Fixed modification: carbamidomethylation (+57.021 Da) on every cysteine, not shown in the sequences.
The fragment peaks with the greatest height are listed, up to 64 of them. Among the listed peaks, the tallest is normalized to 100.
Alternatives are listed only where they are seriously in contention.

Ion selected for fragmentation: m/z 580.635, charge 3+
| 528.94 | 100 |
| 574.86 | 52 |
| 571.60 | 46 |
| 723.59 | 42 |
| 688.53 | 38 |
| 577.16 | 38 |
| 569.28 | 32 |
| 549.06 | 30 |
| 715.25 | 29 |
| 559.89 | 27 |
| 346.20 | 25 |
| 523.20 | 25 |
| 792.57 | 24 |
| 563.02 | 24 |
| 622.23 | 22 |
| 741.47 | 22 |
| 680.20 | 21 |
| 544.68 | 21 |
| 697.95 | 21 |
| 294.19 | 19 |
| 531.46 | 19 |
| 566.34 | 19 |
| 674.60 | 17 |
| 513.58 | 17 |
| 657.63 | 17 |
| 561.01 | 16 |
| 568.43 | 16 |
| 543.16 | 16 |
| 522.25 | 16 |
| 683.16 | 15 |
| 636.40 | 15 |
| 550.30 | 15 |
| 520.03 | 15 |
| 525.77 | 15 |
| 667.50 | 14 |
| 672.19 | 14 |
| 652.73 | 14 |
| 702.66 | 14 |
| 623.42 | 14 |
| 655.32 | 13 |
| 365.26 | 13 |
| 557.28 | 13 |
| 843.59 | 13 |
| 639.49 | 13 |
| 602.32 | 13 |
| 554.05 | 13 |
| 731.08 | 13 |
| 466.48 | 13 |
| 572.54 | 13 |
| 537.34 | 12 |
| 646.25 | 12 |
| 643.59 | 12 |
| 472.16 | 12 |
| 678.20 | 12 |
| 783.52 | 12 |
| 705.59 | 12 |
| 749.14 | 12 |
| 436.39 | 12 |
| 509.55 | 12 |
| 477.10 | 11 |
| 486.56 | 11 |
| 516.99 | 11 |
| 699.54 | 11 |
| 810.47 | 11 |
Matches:
1) GVHAAGETSSKIKQPTE (confidence 0.99)
Formula: C73H122N22O27
Monoisotopic mass: 1738.8850 Da
Backbone bonds with an ion: 10 of 16
Measured neutral mass: 1738.883 Da
Order not fixed by the main ion series: G1-V2, G6-E7, K11-I12, K13-Q14, P15-E17
Peak labels: 294.19 b3, 346.20 y3, 365.26 b4, 436.39 b5, 509.55 y9++, 528.94 y15+++, 559.89 y10++, 574.86 parent-H2O+++, 602.32 y5, 622.23 b7, 688.53 y13++, 697.95 b14++, 723.59 b8 or y14++, 792.57 y15++, 810.47 b9, 843.59 y7

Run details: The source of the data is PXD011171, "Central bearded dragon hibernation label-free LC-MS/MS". Organism of origin: Pogona vitticeps. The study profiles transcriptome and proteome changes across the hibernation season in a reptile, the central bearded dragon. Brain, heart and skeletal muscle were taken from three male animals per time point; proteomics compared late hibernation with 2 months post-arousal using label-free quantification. Tissue homogenized in RIPA buffer with protease inhibitors, trypsin digestion, nanoLC C18 60 min gradient, Orbitrap Fusion Lumos positive DDA, HCD with ion-trap MS2, label-free quantification, Mascot search. Proteins were cut into peptides with trypsin. MS/MS acquired on Orbitrap Fusion Lumos. MS2 resolution: low (0.5 m/z tolerance).